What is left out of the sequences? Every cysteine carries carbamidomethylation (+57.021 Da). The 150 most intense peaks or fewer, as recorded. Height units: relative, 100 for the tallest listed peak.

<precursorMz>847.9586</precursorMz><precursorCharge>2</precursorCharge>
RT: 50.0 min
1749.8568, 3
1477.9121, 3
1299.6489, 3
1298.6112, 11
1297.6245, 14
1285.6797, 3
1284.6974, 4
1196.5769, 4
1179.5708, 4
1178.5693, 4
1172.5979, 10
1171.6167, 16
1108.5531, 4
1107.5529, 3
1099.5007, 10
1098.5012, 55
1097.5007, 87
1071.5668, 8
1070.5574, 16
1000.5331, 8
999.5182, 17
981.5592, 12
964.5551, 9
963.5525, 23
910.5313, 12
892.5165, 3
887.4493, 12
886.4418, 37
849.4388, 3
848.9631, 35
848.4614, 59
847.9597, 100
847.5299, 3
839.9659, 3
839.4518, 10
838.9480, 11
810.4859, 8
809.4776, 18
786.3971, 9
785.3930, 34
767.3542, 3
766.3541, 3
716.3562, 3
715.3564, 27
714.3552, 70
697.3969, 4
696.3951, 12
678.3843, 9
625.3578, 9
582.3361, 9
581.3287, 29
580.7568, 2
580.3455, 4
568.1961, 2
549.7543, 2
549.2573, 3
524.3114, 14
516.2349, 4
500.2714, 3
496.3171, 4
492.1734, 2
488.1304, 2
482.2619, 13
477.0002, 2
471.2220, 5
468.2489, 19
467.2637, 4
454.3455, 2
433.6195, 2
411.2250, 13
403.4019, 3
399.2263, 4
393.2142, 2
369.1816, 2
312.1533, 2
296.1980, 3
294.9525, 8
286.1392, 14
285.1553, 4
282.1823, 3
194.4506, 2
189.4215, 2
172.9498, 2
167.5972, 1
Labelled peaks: {"714.36": "y8", "785.39": "y9 +A", "886.44": "y10 +T", "999.52": "y11 +L", "500.27": "y11++", "1070.56": "y12 +A", "1171.62": "y13 +T", "1284.70": "y14 +L", "282.18": "b3 +PAL", "411.23": "b4 +E", "524.31": "b5 +L", "625.36": "b6 +T", "696.40": "b7 +A", "809.48": "b8 +L", "910.53": "b9 +T", "981.56": "b10 +A", "393.21": "b4-H2O", "678.38": "b7-H2O", "892.52": "b9-H2O", "963.55": "b10-H2O", "496.32": "a5", "838.95": "p-H2O++", "847.96": "p++", "697.40": "b7 isotope", "715.36": "y8 isotope", "716.36": "y8 2nd isotope", "786.40": "y9 isotope", "810.49": "b8 isotope", "839.45": "p-H2O++ isotope", "848.46": "p++ isotope", "848.96": "p++ 2nd isotope", "887.45": "y10 isotope", "964.56": "b10-H2O isotope", "1071.57": "y12 isotope"}
Proposed peptides:
  PALELTALTAPGPGSGSR | highly likely
Mods: none; Order not fixed by the main ion series: P1-L3, P11-R18

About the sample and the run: The sample was taken from Homo sapiens. The enzyme used for digestion was trypsin. Fragmented using HCD.